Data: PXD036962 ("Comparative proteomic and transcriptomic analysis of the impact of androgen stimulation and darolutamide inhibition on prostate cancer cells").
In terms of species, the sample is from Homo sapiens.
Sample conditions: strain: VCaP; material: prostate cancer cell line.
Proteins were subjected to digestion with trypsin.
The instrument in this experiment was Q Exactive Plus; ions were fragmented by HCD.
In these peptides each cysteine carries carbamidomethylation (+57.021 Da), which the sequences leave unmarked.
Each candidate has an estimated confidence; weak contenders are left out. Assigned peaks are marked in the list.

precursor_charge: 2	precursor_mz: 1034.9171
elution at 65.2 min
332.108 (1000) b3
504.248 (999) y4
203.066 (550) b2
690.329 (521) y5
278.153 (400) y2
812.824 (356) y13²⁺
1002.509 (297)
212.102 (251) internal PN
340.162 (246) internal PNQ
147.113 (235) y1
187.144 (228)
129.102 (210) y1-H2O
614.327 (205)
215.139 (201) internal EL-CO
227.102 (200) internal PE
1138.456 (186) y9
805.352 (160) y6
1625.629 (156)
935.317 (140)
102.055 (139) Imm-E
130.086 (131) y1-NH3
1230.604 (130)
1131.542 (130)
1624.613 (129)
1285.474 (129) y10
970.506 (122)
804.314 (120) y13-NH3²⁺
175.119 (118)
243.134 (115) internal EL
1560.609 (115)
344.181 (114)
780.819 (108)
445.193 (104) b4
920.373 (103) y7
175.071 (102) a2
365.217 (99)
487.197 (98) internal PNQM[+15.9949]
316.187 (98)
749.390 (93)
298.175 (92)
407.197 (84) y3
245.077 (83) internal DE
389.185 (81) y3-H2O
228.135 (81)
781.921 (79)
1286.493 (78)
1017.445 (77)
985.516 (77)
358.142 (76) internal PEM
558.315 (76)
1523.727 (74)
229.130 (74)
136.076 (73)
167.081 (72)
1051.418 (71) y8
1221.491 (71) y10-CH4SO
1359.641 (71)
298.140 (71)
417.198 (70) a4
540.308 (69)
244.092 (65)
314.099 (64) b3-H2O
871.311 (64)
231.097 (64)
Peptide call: SDELPNQM[+15.9949]SMDDWPEMK
Probability: 0.99
Other possibilities: nothing close
Calculated monoisotopic mass: 2067.8224 Da
Precursor mass error: -1.3 ppm
Share of listed intensity explained: 67%
Bonds covered: 13 of 16
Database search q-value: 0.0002
Protein: Alpha-methylacyl-CoA racemase (AMACR, Q9UHK6)
Position in protein: 252-268
Protein's organism: Homo sapiens